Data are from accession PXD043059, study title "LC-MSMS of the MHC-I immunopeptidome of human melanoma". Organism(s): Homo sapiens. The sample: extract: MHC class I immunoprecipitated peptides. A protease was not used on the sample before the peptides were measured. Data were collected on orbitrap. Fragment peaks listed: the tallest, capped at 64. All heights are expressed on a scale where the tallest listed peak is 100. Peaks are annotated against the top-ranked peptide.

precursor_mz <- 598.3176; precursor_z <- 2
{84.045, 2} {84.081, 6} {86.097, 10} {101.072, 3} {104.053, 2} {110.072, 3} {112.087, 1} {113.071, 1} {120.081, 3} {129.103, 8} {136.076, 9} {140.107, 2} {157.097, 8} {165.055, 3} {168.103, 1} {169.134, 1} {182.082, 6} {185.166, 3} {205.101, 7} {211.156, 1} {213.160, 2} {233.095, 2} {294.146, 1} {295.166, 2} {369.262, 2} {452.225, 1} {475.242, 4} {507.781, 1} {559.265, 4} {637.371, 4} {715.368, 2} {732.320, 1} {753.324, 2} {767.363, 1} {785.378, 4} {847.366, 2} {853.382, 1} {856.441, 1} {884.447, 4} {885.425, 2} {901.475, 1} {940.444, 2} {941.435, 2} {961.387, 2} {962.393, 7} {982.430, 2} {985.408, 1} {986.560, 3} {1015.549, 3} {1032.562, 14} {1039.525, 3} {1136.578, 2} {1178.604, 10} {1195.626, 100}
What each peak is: 86.097 is Imm-L/I; 104.053 is Imm-M; 112.087 is Imm-R-NH3; 136.076 is Imm-Y; 182.082 is y1; 295.166 is y2; 507.781 is b9++; 559.265 is b5; 637.371 is y5; 715.368 is b6; 785.378 is b7-NH3; 884.447 is b8-NH3; 901.475 is b8; 1039.525 is y9; 1195.626 is precursor
Assignment: RVMGDRSVLY, 0.99
Mods: none; Formula: C51H86N16O15S; Calculated mass: 1194.6179 Da; Mass error: +2.3 ppm; Share of listed intensity explained: 56%; Cleavages seen: 5 of 9; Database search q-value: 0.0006; Protein: ER membrane protein complex subunit 1 (EMC1, Q8N766); Position in protein: 724-733; Taxon: Homo sapiens; Stretches of unproven order: V2-D5, S7-V8